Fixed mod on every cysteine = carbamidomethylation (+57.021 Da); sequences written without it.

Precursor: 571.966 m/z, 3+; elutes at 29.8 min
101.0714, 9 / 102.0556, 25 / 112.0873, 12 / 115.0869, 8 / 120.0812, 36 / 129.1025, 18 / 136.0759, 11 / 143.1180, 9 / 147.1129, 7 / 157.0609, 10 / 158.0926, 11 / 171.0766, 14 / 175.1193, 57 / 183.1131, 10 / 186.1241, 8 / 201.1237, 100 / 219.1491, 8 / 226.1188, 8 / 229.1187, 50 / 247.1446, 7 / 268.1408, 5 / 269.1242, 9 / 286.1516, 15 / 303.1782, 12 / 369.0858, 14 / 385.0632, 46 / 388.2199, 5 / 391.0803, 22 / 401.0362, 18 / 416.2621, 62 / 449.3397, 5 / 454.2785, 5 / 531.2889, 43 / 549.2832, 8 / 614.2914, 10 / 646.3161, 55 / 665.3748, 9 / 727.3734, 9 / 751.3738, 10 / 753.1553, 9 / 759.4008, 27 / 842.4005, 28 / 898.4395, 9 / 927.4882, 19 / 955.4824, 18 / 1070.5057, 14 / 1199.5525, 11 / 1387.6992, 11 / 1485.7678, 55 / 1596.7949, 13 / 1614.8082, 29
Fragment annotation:
- 175.1193: y(1) +R
- 303.1782: y(2) +Q
- 416.2621: y(3) +L
- 531.2889: y(4) +D
- 646.3161: y(5) +D
- 759.4008: y(6) +L
- 1485.7678: y(12)
- 1614.8082: y(13) +E
- 229.1187: b(2) +VE
- 842.4005: b(7)
- 955.4824: b(8) +L
- 158.0926: y(1)-NH3
- 286.1516: y(2)-NH3
- 1596.7949: y(13)-H2O
- 201.1237: a(2)
- 927.4882: a(8)
- 101.0714: imm(Q)
- 102.0556: imm(E)
- 112.0873: imm(R-NH3)
Peptide call: VEVERDNLLDDLQR 0.99
Elemental formula: C71H120N22O27
Calculated mass: 1712.8693 Da
Explained intensity: 63%
Backbone bonds with an ion: 9 of 13
From protein: Desmin (DES, A0A3Q2H6B4)
Organism: Equus caballus
Neutral mass: 1712.876 Da
Residues the ladder does not order: V3-N7

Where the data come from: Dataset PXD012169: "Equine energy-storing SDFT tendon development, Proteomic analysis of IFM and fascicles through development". Sample organism: Equus caballus. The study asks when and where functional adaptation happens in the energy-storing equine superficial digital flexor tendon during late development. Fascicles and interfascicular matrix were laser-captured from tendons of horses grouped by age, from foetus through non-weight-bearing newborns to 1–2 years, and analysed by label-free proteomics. Conditions of this sample: material: superficial digital flexor tendon interfascicular matrix. Digestion of the proteins employed trypsin. Recorded on Q Exactive.